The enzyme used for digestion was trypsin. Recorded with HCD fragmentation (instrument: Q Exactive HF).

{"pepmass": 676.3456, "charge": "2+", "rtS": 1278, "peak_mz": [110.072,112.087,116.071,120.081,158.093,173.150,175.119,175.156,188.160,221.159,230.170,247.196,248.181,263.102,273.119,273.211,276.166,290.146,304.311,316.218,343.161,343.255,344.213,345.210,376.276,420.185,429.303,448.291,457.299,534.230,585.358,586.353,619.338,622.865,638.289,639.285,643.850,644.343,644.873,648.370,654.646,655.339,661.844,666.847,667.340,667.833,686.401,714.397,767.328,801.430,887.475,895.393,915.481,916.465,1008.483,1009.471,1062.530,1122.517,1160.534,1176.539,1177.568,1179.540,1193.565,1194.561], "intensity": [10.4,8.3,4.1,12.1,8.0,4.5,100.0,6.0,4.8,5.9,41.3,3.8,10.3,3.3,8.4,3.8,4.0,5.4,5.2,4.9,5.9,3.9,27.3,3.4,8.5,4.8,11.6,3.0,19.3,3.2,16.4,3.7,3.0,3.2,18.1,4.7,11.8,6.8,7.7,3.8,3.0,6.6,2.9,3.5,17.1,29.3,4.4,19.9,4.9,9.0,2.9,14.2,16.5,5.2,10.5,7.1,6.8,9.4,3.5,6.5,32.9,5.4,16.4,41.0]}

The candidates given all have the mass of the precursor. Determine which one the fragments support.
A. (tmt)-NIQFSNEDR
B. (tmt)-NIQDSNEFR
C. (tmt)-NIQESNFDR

C

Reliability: 99%
Peak identities: 112.087 [imm. R-NH3], 120.081 [imm. F], 158.093 [y_1-NH3], 175.119 [y_1], 230.170 [intact tag], 263.102 [FD internal], 273.119 [y_2-NH3], 290.146 [y_2], 316.218 [a_1], 344.213 [b_1], 420.185 [y_3-NH3], 429.303 [a_2], 457.299 [b_2], 534.230 [y_4-NH3], 585.358 [b_3], 638.289 [y_5], 667.340 [precursor-H2O++], 667.833 [precursor-NH3++], 686.401 [a_4], 714.397 [b_4], 767.328 [y_6], 801.430 [b_5], 887.475 [a_6], 895.393 [y_7], 915.481 [b_6], 1008.483 [y_8], 1062.530 [b_7], 1160.534 [b_8-NH3], 1177.568 [b_8]